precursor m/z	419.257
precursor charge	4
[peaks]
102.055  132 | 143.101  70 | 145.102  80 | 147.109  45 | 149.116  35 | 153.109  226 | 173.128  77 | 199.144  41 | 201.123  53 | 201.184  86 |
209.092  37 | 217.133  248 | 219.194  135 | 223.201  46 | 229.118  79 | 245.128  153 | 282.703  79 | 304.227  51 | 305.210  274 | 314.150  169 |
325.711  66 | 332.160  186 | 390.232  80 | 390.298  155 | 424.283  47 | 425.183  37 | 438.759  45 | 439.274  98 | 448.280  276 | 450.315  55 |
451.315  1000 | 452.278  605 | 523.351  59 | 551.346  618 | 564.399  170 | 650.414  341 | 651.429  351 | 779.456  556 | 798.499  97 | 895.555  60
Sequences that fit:
#1 [+304.2054]-FVVEPFSIK[+304.2054] [99%]
Modifications: an iTRAQ 8-plex tag on the N-terminus and an iTRAQ 8-plex tag on K9 | Calculated monoisotopic mass: 1673.0014 Da | Bond coverage: 8 of 8 | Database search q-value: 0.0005 | Organism: Phaeodactylum tricornutum
Ion assignments: 102.055 = immonium E; 173.128 = internal-SI-CO; 199.144 = internal-VV; 201.123 = internal-SI; 217.133 = internal-PF-CO; 229.118 = internal-VE; 245.128 = internal-PF; 282.703 = y2^2+; 305.210 = tag ion; 314.150 = internal-PFS-H2O; 332.160 = internal-PFS; 424.283 = a1; 439.274 = y5-H2O^2+; 448.280 = y5^2+; 451.315 = y1; 452.278 = b1; 523.351 = a2; 551.346 = b2; 564.399 = y2; 650.414 = b3; 651.429 = y3; 779.456 = b4; 798.499 = y4; 895.555 = y5

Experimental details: The specimen is from Phaeodactylum tricornutum. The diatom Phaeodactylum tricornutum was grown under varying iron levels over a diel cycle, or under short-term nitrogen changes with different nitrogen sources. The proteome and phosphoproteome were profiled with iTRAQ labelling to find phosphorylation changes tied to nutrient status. The sample was digested using trypsin. Spectra from LTQ Orbitrap Velos.